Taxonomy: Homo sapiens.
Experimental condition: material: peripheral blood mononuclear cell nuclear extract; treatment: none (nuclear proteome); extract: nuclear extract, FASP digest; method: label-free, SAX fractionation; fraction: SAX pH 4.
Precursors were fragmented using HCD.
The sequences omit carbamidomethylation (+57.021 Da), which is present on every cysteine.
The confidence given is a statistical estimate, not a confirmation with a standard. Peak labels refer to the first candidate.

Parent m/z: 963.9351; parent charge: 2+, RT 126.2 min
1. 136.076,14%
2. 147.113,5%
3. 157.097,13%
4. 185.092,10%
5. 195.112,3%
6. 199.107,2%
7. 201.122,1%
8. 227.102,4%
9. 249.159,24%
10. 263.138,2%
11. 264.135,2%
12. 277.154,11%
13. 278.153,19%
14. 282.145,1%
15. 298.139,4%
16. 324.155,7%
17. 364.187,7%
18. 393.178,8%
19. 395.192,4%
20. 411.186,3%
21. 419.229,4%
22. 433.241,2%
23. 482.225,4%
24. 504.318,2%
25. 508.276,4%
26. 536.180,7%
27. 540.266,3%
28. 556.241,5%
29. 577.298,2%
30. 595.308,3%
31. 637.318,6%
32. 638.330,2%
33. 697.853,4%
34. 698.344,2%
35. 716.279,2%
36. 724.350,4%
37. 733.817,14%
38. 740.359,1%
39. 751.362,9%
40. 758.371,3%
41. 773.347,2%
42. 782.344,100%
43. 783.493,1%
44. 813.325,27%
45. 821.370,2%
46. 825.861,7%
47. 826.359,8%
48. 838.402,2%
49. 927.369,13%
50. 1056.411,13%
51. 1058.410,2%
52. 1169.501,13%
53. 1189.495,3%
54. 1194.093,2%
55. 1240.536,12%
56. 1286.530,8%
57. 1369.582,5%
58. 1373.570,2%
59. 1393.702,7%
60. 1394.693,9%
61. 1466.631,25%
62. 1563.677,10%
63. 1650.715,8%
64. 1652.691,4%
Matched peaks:
| m/z | ion |
|---|---|
| 147.113 | y1 |
| 278.153 | y2 |
| 393.178 | y3 |
| 556.241 | y4 |
| 716.279 | y5 |
| 813.325 | y6 |
| 927.369 | y7 |
| 1056.411 | y8 |
| 1169.501 | y9 |
| 1240.536 | y10 |
| 1369.582 | y11 |
| 1466.631 | y12 |
| 733.817 | y12^2 |
| 1563.677 | y13 |
| 782.344 | y13^2 |
| 1650.715 | y14 |
| 825.861 | y14^2 |
| 277.154 | b2 |
| 364.187 | b3 |
| 758.371 | b7 |
| 773.347 | y13-H2O^2 |
| 740.359 | b7-H2O |
| 249.159 | a2 |
| 157.097 | SP-CO internal |
| 185.092 | SP internal |
| 195.112 | PP internal |
| 199.107 | PE-CO internal |
| 201.122 | IS internal |
| 227.102 | PE internal |
| 264.135 | SPP-H2O internal |
| 282.145 | SPP internal |
| 298.139 | PEA internal |
| 324.155 | PPE internal |
| 395.192 | PPEA internal |
| 411.186 | SPPE internal |
| 508.276 | PPEAL internal |
| 536.180 | PCYD internal |
| 540.266 | PEALE internal |
| 637.318 | PPEALE internal |
| 136.076 | imm. Y |
| 826.359 | y14^2 iso1 |
Candidate sequences:
#1 YISPPEALENPCYDMK, probability 99%
Calculated mass: 1925.8539 Da | Backbone bonds with an ion: 14 of 15 | Precursor neutral mass: 1925.856 Da